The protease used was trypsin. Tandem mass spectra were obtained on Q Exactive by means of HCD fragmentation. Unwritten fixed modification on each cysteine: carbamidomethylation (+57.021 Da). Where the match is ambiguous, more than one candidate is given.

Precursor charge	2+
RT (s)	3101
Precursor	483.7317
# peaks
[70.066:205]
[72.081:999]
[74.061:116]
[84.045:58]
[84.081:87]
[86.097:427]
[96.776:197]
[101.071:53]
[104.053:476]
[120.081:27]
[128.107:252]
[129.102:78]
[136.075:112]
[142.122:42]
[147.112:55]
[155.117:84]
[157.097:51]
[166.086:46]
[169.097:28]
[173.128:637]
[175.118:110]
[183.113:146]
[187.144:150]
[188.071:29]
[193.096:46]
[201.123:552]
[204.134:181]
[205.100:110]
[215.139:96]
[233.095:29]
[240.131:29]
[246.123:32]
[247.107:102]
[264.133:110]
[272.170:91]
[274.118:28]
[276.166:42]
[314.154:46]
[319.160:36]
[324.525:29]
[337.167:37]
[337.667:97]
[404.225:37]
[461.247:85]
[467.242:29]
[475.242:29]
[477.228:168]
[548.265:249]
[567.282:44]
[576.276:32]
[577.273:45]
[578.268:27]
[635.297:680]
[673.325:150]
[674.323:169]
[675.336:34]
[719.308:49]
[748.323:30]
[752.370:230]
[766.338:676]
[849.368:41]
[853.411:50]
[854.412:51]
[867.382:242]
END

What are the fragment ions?
y1 +K at 147.112, y2 +G at 204.134, y3 +D at 319.160, y5 +GT at 477.228, y6 +A at 548.265, y7 +S at 635.297, y8 +M at 766.338, y9 +T at 867.382, b2 +VT at 201.123, y1-H2O at 129.102, y8-H2O at 748.323, y9-H2O at 849.368, b2-H2O at 183.113, b3-H2O at 314.154, a2 at 173.128, internal TM-CO at 205.100, internal TM at 233.095, immonium V at 72.081, immonium T at 74.061, immonium K-NH3 at 84.081, immonium M at 104.053

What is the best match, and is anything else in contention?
{"VTMSAGTDGK": "99%"}